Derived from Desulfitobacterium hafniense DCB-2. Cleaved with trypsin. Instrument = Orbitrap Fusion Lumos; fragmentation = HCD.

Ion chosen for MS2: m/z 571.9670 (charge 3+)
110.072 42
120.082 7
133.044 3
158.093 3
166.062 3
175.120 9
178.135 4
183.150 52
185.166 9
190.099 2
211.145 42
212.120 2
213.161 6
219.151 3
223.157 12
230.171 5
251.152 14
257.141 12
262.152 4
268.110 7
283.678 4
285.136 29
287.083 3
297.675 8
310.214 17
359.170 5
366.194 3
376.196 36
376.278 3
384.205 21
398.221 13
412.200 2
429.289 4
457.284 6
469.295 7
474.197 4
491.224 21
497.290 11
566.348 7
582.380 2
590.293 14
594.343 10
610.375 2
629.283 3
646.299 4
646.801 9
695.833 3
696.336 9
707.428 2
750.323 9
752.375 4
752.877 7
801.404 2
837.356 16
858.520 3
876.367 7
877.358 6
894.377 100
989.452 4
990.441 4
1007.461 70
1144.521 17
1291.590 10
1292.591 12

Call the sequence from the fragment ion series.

The precursor m/z of 571.9670 at charge 3+ translates to a neutral mass of 1712.879 Da.

y ladder (C-terminus first), start = water + proton (19.018):
y1 175.120: +156.102 = R
y2 262.152: +87.032 = S
y3 376.196: +114.044 = N
y4 491.224: +115.028 = D
y5 590.293: +99.069 = V
y6 750.323: +160.030 = C(+57.02)
y7 837.356: +87.033 = S
y8 894.377: +57.021 = G
y9 1007.461: +113.084 = L/I
y10 1144.521: +137.060 = H
y11 1291.590: +147.069 = F
MH+ minus the last y ion: 422.30 = an unassigned stretch

b series read N-terminus first; origin at a proton (1.007):
b2 211.145: +210.138 = a gap consistent with L/I + P
b ion 707.428: +496.283 = an unassigned stretch

Between the cleavages of b 211.145 and y 1291.590, by the precursor mass: 212.16 = a gap consistent with L/I + V

Combined: [210.138 Da][212.16 Da]FHLGSC(cam)VDNSR. These steps give only the mass of each gap. Each L may be isoleucine.

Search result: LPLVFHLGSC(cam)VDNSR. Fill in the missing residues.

The gap of 210.138 is LP, calculated 210.137.
The gap of 212.16 is LV, calculated 212.152.
Whole peptide: calculated 1712.867 Da, measured 1712.879.

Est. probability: 99%
Fragment annotation:
y1+ +R 175.12
y2+ +S 262.15
y3+ +N 376.20
y4+ +D 491.22
y5+ +V 590.29
y6+ +C(cam) 750.32
y7+ +S 837.36
y8+ +G 894.38
y9+ +L 1007.46
y10+ +H 1144.52
y11+ +F 1291.59
y11++ 646.30
y12++ +V 695.83
y13++ +L 752.38
b2+ +LP 211.15
b6+ 707.43
y1-NH3+ 158.09
y3-NH3+ 359.17
y4-NH3+ 474.20
y8-H2O+ 876.37
y8-NH3+ 877.36
y9-H2O+ 989.45
y9-NH3+ 990.44
a2+ 183.15
int LV-CO 185.17
int LV 213.16
int HL-CO 223.16
int HL 251.15
int FH-CO 257.14
int FH 285.14
int PLV 310.21
int VFH 384.21
int FHL 398.22
int PLVF 457.28
int LVFH 497.29
int PLVFH 594.34
imm(H) 110.07
imm(F) 120.08
imm(C(cam)) 133.04
y13++ M+1 752.88
y11+ M+1 1292.59